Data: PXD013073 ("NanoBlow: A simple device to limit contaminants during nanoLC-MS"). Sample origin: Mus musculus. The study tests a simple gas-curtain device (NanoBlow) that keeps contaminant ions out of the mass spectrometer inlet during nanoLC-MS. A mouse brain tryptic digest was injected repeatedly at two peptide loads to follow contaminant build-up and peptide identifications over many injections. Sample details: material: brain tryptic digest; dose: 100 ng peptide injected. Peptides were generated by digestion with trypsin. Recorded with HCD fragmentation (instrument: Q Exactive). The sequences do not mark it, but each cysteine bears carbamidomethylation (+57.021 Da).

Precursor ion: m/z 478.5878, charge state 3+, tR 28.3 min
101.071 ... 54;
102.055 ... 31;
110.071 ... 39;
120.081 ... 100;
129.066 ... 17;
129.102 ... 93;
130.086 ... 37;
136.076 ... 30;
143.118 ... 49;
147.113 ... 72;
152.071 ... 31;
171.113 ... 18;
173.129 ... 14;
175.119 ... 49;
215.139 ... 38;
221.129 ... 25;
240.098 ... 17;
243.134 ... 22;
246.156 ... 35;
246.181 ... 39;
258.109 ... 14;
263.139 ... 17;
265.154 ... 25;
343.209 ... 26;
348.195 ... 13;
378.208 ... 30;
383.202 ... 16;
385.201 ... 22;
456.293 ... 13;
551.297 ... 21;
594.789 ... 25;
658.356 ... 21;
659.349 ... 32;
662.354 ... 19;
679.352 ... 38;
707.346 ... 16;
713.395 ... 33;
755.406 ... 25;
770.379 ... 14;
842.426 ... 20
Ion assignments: y1 +R 175.119, y2 +A 246.156, y6 658.356, y7 +P 755.406, y7++ 378.208, b3 +RPE 383.202, b5 +PA 551.297, b6 +Q 679.352, imm(Q) 101.071, imm(E) 102.055
Candidate sequences:
* RPEPAQPPISDAR, high, 99%
PTMs: none | Elemental formula: C61H100N20O20 | Precursor error: -0.5 ppm | Share of listed intensity explained: 26% | Protein: Actin-binding protein WASF3 (Wasf3, Q8VHI6) | Organism: Mus musculus | Observed mass: 1432.742 Da | Order not shown by the fragments: R1-E3, P4-A5, P8-D11